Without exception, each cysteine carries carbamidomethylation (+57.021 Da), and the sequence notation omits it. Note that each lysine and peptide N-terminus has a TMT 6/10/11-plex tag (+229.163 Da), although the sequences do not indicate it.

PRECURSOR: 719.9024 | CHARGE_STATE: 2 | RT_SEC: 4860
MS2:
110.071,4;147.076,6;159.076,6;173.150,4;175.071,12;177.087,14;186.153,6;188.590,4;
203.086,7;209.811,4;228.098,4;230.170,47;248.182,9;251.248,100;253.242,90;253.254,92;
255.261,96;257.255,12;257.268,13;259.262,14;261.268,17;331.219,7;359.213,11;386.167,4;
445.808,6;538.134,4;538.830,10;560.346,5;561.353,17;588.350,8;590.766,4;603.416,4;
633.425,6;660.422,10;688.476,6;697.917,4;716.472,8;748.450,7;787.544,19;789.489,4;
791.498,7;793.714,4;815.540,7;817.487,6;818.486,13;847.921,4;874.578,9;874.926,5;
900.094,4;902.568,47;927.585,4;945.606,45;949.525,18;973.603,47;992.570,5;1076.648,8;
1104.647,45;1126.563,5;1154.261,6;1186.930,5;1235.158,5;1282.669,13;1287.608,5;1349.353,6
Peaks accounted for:
| m/z | ion |
|---|---|
| 159.076 | y2-H2O |
| 177.087 | y2 |
| 230.170 | cleaved tag |
| 331.219 | a1 |
| 359.213 | b1 |
| 588.350 | b7 2+ |
| 688.476 | a2 |
| 716.472 | b2 |
| 787.544 | a3 |
| 815.540 | b3 |
| 874.578 | a4 |
| 902.568 | b4 |
| 973.603 | b5 |
| 1076.648 | a6 |
| 1104.647 | b6 |
Best candidate: EKVSAMASSA, almost certain, 99%
Modifications: only the fixed ones
Molecular formula: C55[13C]8H109N13[15N]2O20S
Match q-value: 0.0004
Protein's organism: Mytilus galloprovincialis
Precursor neutral mass: 1437.790 Da
Stretches of unproven order: S9-A10

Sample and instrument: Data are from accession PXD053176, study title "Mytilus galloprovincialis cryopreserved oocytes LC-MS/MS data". Sample: Mytilus galloprovincialis. The sample: material: oocytes; multiplexed conditions: seawater control, DMSO 1.5 M, ethylene glycol 1.5 M, each cryoprotectant with flash freezing or monitored slow freezing; fraction: 6. Protein digestion was performed with trypsin. The peptides were measured on LTQ Orbitrap Elite.